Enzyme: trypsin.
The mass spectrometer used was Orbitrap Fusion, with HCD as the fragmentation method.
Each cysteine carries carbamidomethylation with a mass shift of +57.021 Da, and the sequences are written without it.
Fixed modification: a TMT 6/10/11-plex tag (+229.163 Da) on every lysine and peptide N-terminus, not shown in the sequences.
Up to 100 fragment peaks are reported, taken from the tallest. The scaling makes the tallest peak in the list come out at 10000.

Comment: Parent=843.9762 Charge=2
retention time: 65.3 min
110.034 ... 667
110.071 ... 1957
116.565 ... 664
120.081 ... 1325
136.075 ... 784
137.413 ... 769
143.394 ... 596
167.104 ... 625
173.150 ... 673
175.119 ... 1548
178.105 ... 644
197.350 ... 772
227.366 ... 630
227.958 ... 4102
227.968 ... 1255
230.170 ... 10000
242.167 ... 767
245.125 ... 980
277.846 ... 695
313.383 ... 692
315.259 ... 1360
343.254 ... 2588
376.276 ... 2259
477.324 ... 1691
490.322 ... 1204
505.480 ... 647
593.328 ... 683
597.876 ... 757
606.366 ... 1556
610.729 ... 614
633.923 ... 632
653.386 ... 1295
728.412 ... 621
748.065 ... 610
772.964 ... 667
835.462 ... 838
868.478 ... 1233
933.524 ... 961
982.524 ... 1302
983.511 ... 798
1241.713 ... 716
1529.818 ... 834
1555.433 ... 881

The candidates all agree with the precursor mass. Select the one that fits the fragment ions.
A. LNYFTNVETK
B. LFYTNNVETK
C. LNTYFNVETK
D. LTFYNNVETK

B: LFYTNNVETK.

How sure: 0.99
Ions assigned: 120.081 (imm F), 136.075 (imm Y), 230.170 (whole tag), 315.259 (a1), 343.254 (b1), 376.276 (y1), 477.324 (y2), 490.322 (b2), 606.366 (y3), 653.386 (b3), 835.462 (precursor-NH3(2+)), 868.478 (b5), 933.524 (y6), 982.524 (b6)